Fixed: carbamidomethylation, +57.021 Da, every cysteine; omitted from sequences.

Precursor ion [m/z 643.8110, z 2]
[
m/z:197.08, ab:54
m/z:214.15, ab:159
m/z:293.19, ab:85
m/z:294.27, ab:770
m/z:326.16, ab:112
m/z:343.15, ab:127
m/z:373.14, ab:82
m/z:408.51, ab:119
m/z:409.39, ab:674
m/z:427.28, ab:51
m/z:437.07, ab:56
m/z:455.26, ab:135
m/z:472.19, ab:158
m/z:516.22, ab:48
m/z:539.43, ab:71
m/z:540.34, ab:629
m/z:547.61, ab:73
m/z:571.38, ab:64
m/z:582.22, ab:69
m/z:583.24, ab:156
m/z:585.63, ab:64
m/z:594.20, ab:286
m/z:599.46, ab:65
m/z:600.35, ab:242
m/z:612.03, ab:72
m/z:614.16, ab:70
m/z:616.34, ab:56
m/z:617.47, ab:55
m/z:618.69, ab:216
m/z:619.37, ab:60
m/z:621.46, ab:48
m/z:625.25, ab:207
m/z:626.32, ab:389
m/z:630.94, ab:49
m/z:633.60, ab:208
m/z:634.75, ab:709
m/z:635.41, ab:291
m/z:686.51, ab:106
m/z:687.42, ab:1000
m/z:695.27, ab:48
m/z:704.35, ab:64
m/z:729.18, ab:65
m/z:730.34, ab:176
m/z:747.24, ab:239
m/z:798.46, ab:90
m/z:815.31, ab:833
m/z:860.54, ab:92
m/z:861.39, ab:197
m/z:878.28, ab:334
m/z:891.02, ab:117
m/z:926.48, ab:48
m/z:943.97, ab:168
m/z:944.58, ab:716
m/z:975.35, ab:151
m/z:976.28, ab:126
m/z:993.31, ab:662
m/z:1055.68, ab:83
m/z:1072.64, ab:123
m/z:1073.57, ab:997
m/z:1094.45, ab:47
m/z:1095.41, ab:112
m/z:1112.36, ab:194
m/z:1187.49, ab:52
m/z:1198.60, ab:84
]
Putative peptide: VNEEQFMDLR(+6.02)
Confidence: 99%
Elemental formula: C48[13C]6H85N15O19S; Precursor mass error: +0.5 ppm; Share of listed intensity explained: 73%; Source protein: Ribosomal RNA-processing protein 12 (RRP12, Q12754); Measured neutral mass: 1285.607 Da
Peaks accounted for: y5 (687.42); y8 (1073.57); y6 (815.31); y2 (294.27); y7 (944.58); prec-H2O(2+) (634.75); y3 (409.39); b8 (993.31); y4 (540.34); b7 (878.28); y9(2+) (594.20); b5 (600.35); b6 (747.24); b7-NH3 (861.39); b6-NH3 (730.34); b2 (214.15); b4 (472.19); b5-NH3 (583.24); b8-H2O (975.35); b4-NH3 (455.26); b3 (343.15); y6(2+) (408.51); b3-NH3 (326.16); b7-H2O (860.54); y6-NH3 (798.46); b5-H2O (582.22); b6-H2O (729.18); b2-NH3 (197.08); y9 (1187.49); y7-H2O (926.48)

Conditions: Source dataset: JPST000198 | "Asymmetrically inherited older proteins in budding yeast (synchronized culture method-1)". Origin (species): Saccharomyces cerevisiae. Recorded for this sample: material: daughter cells; treatment: alpha-factor synchronization; time: one cell cycle after G1 release; fraction: fraction 2. Digestion enzyme: trypsin. Instrument of acquisition: LTQ Orbitrap. Low-resolution MS/MS; allow 0.5 m/z on fragment masses.